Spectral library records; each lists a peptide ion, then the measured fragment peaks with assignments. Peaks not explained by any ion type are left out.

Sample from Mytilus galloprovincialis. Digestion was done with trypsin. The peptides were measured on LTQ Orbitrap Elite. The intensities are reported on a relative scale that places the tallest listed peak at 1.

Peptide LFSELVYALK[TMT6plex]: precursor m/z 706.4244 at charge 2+
- 120.081,0.76 Imm-F
- 136.076,0.23 Imm-Y
- 185.165,0.13 int. LV-CO
- 189.087,0.23 int. SE-CO
- 207.113,0.15 int. FS-CO
- 213.160,0.13 int. LV
- 215.140,0.11 int. EL-CO
- 217.082,0.59 int. SE
- 217.097,0.17 int. FS-H2O
- 230.170,0.90 cleaved tag
- 233.165,0.82 a_2+
- 235.108,0.28 int. FS
- 243.134,0.15 int. EL
- 261.160,0.49 b_2+
- 263.139,0.09 int. VY
- 312.155,0.09 int. SEL-H2O
- 330.166,0.53 int. SEL
- 330.182,0.24 b_3-H2O+
- 346.140,0.29 int. FSE-H2O
- 348.193,0.16 b_3+
- 364.151,0.23 int. FSE
- 376.276,1.00 y_1+
- 449.239,0.11 a_4+
- 459.224,0.11 b_4-H2O+
- 477.235,0.13 b_4+
- 489.360,0.80 y_2+
- 560.396,0.74 y_3+
- 723.461,0.87 y_4+
- 822.528,0.36 y_5+
- 935.608,0.10 y_6+
Posterior probability: 99%

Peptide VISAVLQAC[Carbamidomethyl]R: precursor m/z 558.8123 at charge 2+
- 158.092,0.06 y_1-NH3+
- 159.076,0.10 int. SA
- 175.119,0.19 y_1+
- 183.112,0.05 int. IS-H2O
- 185.164,0.86 a_2+
- 201.123,0.05 int. IS
- 213.159,0.29 b_2+
- 232.075,0.07 int. AC[Carbamidomethyl]
- 242.150,0.14 int. LQ
- 258.144,0.32 int. SAV
- 282.181,0.14 b_3-H2O+
- 300.191,0.08 b_3+
- 318.123,0.19 y_2-NH3+
- 335.149,0.07 y_2+
- 341.217,0.06 int. VLQ
- 353.218,0.06 b_4-H2O+
- 371.228,0.11 b_4+
- 389.160,0.12 y_3-NH3+
- 406.186,0.13 y_3+
- 517.218,0.09 y_4-NH3+
- 534.244,0.20 y_4+
- 630.302,0.06 y_5-NH3+
- 647.328,0.42 y_5+
- 746.396,0.22 y_6+
- 817.433,0.16 y_7+
- 904.465,1.00 y_8+
- 1017.549,0.10 y_9+
Posterior probability: 99%